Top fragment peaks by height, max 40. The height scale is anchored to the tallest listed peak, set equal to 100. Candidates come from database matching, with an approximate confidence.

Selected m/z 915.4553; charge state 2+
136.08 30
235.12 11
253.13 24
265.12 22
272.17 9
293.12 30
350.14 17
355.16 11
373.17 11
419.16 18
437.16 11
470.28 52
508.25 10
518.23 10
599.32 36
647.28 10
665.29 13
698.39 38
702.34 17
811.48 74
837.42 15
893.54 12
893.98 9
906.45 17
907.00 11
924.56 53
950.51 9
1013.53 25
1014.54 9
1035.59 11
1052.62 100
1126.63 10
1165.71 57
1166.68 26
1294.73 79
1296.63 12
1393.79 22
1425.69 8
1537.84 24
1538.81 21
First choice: QYLESMQIGDTIEFR - possible, 50%
Precursor neutral mass: 1828.896 Da
Peak identities:
136.08 30 Y immonium
235.12 11 ?
253.13 24 ?
265.12 22 ?
272.17 9 ?
293.12 30 ?
350.14 17 ?
355.16 11 ?
373.17 11 ?
419.16 18 ?
437.16 11 ?
470.28 52 ?
508.25 10 ?
518.23 10 ?
599.32 36 ?
647.28 10 ?
665.29 13 ?
698.39 38 ?
702.34 17 ?
811.48 74 ?
837.42 15 y7
893.54 12 ?
893.98 9 ?
906.45 17 ?
907.00 11 ?
924.56 53 ?
950.51 9 y8
1013.53 25 ?
1014.54 9 ?
1035.59 11 ?
1052.62 100 ?
1126.63 10 ?
1165.71 57 ?
1166.68 26 ?
1294.73 79 ?
1296.63 12 y11
1393.79 22 ?
1425.69 8 y12
1537.84 24 ?
1538.81 21 ?

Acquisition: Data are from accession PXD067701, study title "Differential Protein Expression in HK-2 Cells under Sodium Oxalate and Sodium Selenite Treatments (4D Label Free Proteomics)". The origin of the sample is Homo sapiens. Sample details: strain: HK-2; material: cells. The protein sample was treated with trypsin for digestion. Measured on Q Exactive (HCD).